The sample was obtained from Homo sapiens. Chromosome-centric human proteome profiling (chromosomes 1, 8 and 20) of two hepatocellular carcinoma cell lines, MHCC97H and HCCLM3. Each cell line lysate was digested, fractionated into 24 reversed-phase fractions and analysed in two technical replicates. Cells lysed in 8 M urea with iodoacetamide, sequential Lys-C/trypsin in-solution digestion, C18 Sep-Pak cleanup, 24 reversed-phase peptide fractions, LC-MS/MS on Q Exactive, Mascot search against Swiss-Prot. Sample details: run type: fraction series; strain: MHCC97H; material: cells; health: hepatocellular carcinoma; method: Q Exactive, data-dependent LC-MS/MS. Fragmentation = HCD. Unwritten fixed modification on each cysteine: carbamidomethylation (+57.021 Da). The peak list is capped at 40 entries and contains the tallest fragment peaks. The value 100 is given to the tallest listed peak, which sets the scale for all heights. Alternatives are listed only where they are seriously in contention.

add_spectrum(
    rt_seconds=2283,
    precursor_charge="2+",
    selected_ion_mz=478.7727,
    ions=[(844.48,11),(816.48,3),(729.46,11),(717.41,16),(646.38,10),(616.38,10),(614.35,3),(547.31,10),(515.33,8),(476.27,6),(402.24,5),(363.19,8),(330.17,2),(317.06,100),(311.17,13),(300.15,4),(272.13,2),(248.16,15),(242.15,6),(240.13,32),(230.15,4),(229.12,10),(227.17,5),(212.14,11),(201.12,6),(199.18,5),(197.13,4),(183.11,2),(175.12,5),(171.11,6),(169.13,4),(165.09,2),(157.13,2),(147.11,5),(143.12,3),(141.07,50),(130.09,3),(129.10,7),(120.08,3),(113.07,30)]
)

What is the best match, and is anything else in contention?
(+43.01)-PVAVALDTK
P(correct): 0.99
Next best: none

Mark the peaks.
113.07 = a1 | 129.10 = y1-H2O | 130.09 = y1-NH3 | 141.07 = b1 | 143.12 = internal-VA-CO | 147.11 = y1 | 171.11 = internal-VA | 201.12 = internal-LD-CO | 212.14 = a2 | 229.12 = internal-LD | 230.15 = y2-H2O | 240.13 = b2 | 242.15 = internal-AVA | 248.16 = y2 | 300.15 = internal-ALD | 311.17 = b3 | 330.17 = internal-LDT | 363.19 = y3 | 476.27 = y4 | 547.31 = y5 | 646.38 = y6 | 717.41 = y7 | 816.48 = y8

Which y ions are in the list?
y1, y2, y3, y4, y5, y6, y7 and y8.